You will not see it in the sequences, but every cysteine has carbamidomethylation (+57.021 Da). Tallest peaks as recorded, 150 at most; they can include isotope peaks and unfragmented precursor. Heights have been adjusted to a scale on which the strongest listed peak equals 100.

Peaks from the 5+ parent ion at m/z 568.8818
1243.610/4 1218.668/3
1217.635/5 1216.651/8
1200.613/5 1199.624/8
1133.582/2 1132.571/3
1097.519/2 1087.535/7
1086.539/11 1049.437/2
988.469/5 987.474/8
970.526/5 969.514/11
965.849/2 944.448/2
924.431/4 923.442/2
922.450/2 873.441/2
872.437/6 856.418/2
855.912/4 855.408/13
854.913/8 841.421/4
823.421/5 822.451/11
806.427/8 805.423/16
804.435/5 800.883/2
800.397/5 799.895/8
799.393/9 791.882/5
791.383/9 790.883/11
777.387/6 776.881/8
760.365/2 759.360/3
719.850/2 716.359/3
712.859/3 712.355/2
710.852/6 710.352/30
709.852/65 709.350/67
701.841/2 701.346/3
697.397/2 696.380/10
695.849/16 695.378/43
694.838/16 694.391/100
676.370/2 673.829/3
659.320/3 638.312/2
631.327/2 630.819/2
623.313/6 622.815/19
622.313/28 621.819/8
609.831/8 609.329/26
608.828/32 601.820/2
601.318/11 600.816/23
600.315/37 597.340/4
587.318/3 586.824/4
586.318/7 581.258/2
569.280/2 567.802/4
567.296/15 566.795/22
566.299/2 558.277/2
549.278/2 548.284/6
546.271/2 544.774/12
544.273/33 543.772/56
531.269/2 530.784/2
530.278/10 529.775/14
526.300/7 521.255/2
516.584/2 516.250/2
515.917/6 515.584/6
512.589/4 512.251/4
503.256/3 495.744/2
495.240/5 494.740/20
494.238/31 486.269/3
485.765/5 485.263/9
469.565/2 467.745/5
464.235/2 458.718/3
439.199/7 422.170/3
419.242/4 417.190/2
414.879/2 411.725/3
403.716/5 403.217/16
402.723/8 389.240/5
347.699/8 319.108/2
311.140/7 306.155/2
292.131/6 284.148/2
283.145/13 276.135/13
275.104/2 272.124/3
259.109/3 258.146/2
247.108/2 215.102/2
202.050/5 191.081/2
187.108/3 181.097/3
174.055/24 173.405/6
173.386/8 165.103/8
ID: AAEVNHHLDVLW[Dioxidation]YQYFQPAHLEK (good, 90%)
Modifications: dioxidation on W12
Elemental formula: C132H186N34O37
Monoisotopic mass: 2839.3718 Da
Cleavages seen: 15 of 22
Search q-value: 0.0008
Source protein: Superoxide dismutase [Ni] (sodN, A0A0D8FWJ3)
Order not shown by the fragments: A1-E3, V4-H7, L21-K23
Fragment matches: [(187.108, "int. DV-CO"), (215.102, "int. DV"), (258.146, "y2-H2O"), (272.124, "b3"), (276.135, "int. FQ"), (283.145, "int. YF-CO"), (284.148, "int. YF-CO iso1"), (292.131, "int. YQ"), (306.155, "int. PAH"), (311.140, "int. YF"), (347.699, "y6++"), (389.240, "y3"), (402.723, "y7-H2O++"), (403.217, "y7-NH3++"), (403.716, "y7-NH3++ iso1"), (411.725, "y7++"), (419.242, "int. PAHL"), (439.199, "int. QYF"), (485.263, "y8++"), (485.765, "y8++ iso1"), (486.269, "y8++ iso2"), (494.238, "b9++"), (494.740, "b9++ iso1"), (495.240, "b9++ iso2"), (495.744, "b9++ iso3"), (526.300, "y4"), (543.772, "b10++"), (544.273, "b10++ iso1"), (544.774, "b10++ iso2"), (548.284, "int. PAHLE"), (558.277, "y9-NH3++"), (566.795, "y9++"), (567.296, "y9++ iso1"), (567.802, "y9++ iso2"), (597.340, "y5"), (600.315, "b11++"), (600.816, "b11++ iso1"), (601.318, "b11++ iso2"), (601.820, "b11++ iso3"), (621.819, "y10-H2O++"), (622.313, "y10-NH3++"), (622.815, "y10-NH3++ iso1"), (623.313, "y10-NH3++ iso2"), (630.819, "y10++"), (676.370, "y6-H2O"), (694.391, "y6"), (709.350, "b12++"), (709.852, "b12++ iso1"), (710.352, "b12++ iso2"), (710.852, "precursor++++"), (712.355, "y11++"), (712.859, "y11++ iso1"), (759.360, "b7"), (760.365, "b7 iso1"), (790.883, "b13++"), (791.383, "b13++ iso1"), (791.882, "b13++ iso2"), (804.435, "y7-H2O"), (805.423, "y7-NH3"), (806.427, "y7-NH3 iso1"), (822.451, "y7"), (854.913, "b14++"), (855.408, "b8-NH3"), (856.418, "b8-NH3 iso1"), (872.437, "b8"), (873.441, "b8 iso1"), (969.514, "y8"), (970.526, "y8 iso1"), (987.474, "b9"), (988.469, "b9 iso1"), (1086.539, "b10"), (1087.535, "b10 iso1"), (1132.571, "y9"), (1133.582, "y9 iso1"), (1199.624, "b11"), (1243.610, "y10-NH3")]

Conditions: This sample is of Ferrimicrobium acidiphilum DSM 19497 origin. Conditions of this sample: run type: fraction series; strain: DSM 19497; material: cells; fraction: basic reverse phase fraction 03. Proteins were cut into peptides with trypsin. Setup: Orbitrap Fusion, HCD.